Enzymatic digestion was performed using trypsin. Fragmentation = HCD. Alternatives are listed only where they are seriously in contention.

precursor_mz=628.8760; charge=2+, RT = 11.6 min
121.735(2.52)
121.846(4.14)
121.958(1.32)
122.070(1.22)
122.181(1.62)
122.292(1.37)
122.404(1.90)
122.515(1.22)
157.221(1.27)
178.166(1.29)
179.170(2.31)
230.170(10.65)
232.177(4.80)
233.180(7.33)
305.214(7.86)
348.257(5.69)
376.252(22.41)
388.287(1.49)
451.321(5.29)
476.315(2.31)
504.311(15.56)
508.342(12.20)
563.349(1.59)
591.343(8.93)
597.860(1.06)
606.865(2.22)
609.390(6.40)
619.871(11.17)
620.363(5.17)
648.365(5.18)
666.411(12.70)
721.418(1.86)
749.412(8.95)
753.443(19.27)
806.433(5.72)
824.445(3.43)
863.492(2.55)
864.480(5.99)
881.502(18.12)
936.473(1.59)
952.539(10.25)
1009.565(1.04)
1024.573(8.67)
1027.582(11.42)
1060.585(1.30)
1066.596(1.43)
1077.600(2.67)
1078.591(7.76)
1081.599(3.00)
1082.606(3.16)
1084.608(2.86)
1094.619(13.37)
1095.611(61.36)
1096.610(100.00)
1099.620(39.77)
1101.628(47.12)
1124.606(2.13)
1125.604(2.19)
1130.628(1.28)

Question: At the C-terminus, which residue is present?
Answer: That is lysine (K).

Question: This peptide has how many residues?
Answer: 7 residues in total.

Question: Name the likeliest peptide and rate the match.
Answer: [+304.2071]-AQSGTGK[+304.2071]
Match probability: 99%

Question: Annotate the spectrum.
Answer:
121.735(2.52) none
121.846(4.14) none
121.958(1.32) none
122.070(1.22) none
122.181(1.62) none
122.292(1.37) none
122.404(1.90) none
122.515(1.22) none
157.221(1.27) none
178.166(1.29) none
179.170(2.31) none
230.170(10.65) none
232.177(4.80) none
233.180(7.33) none
305.214(7.86) tag ion
348.257(5.69) a_1
376.252(22.41) b_1
388.287(1.49) none
451.321(5.29) y_1
476.315(2.31) a_2
504.311(15.56) b_2
508.342(12.20) y_2
563.349(1.59) a_3
591.343(8.93) b_3
597.860(1.06) none
606.865(2.22) none
609.390(6.40) y_3
619.871(11.17) p-18^2+
620.363(5.17) p-17^2+
648.365(5.18) b_4
666.411(12.70) y_4
721.418(1.86) a_5
749.412(8.95) b_5
753.443(19.27) y_5
806.433(5.72) b_6
824.445(3.43) none
863.492(2.55) y_6-18
864.480(5.99) y_6-17
881.502(18.12) y_6
936.473(1.59) none
952.539(10.25) none
1009.565(1.04) none
1024.573(8.67) none
1027.582(11.42) none
1060.585(1.30) none
1066.596(1.43) none
1077.600(2.67) none
1078.591(7.76) none
1081.599(3.00) none
1082.606(3.16) none
1084.608(2.86) none
1094.619(13.37) none
1095.611(61.36) none
1096.610(100.00) none
1099.620(39.77) none
1101.628(47.12) none
1124.606(2.13) none
1125.604(2.19) none
1130.628(1.28) none

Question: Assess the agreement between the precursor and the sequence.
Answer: Calculation gives m/z 628.8763, hence an error of -0.6 ppm.

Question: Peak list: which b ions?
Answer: b1, b2, b3, b4, b5 and b6.